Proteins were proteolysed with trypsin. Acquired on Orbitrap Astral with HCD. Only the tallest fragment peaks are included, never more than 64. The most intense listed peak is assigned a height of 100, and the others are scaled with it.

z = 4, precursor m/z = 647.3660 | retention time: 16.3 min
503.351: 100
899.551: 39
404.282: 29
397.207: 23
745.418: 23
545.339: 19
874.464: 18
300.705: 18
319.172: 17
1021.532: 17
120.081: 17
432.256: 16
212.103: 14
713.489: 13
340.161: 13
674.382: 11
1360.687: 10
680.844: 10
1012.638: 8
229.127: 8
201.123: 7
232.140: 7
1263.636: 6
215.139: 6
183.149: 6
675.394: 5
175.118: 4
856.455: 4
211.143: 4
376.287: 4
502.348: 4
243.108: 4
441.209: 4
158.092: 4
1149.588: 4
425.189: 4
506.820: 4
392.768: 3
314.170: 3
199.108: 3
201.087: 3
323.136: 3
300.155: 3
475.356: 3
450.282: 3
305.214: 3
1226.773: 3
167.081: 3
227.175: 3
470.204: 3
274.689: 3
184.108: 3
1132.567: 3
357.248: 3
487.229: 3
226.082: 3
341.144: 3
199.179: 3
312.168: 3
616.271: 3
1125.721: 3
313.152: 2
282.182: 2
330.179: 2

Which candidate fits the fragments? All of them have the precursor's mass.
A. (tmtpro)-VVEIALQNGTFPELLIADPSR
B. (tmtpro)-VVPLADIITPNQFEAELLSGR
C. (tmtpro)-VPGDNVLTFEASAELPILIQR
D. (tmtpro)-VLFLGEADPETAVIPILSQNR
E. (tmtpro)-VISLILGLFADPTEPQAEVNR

The answer is B. Compare the matched b and y ions: 3 for A, 20 for B, 2 for C, 2 for D and 2 for E.

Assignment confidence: very strong, 99%
Assignments: y1 (175.12), y2 (232.14), y3 (319.17), y4 (432.26), y5 (545.34), y6 (674.38), y7 (745.42), y8 (874.46), y9 (1021.53), y10 (1149.59), y11 (1263.64), y12 (1360.69), y12^2 (680.84), b1 (404.28), b2 (503.35), b4 (713.49), b6 (899.55), b7 (1012.64), b8 (1125.72), b9 (1226.77), y1-NH3 (158.09), y8-H2O (856.46), y10-NH3 (1132.57), a1 (376.29), a2 (475.36), int(PL-CO) (183.15), int(PN-CO) (184.11), int(TP) (199.11), int(II-CO) (199.18), int(EA) (201.09), int(LS) (201.12), int(PL) (211.14), int(PN) (212.10), int(IT) (215.14), int(II) (227.18), int(NQ) (243.11), int(PLA) (282.18), int(LAD) (300.16), int(TPN) (313.15), int(AEL) (314.17), int(PNQ) (340.16), int(PLAD) (397.21), int(TPNQ) (441.21), int(PNQF) (487.23), int(PNQFE) (616.27), Imm-F (120.08), whole tag (305.21)